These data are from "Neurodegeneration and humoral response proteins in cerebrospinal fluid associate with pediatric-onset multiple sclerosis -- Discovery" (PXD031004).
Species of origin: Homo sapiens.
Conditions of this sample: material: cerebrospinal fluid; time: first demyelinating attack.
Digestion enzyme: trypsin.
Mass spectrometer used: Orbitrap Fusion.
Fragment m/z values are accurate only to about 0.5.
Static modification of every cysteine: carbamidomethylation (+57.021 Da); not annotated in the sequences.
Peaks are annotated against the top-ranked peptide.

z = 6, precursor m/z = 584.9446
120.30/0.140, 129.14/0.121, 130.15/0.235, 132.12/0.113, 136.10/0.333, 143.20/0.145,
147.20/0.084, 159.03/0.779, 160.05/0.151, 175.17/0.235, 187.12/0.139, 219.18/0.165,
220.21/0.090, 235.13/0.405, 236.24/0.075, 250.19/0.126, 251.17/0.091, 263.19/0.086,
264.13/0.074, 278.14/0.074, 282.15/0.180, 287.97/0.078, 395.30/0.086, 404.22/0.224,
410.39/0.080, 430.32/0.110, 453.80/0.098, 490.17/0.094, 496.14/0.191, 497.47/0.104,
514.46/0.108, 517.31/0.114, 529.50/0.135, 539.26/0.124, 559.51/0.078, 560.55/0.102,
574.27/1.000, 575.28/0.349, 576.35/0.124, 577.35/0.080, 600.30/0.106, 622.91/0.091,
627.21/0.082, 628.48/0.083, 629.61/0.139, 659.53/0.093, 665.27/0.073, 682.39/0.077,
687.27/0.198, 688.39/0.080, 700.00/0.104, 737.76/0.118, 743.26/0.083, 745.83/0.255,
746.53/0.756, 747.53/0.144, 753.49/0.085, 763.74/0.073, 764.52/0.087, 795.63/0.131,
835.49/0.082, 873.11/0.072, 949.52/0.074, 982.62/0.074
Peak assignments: 574.27 [y5] | 159.03 [imm(W)] | 575.28 [y5 13C] | 175.17 [y1] | 404.22 [y3] | 687.27 [y6] | 282.15 [b3] | 517.31 [y4] | 700.00 [b13^2+] | 453.80 [b9^2+] | 395.30 [b4] | 688.39 [y6 13C] | 410.39 [b8^2+] | 682.39 [b7]
Peptide matches:
  SGHLTSVHSPEEHSFINSFGHENTWIGLNDR, 0.99
Modifications: none
Molecular formula: C153H222N46O50
Matched intensity: 35%
Cleavages seen: 11 of 30
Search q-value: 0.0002
Order not fixed by the main ion series: S1-H3, T5-V7, P10-H13, S14-W25, N29-D30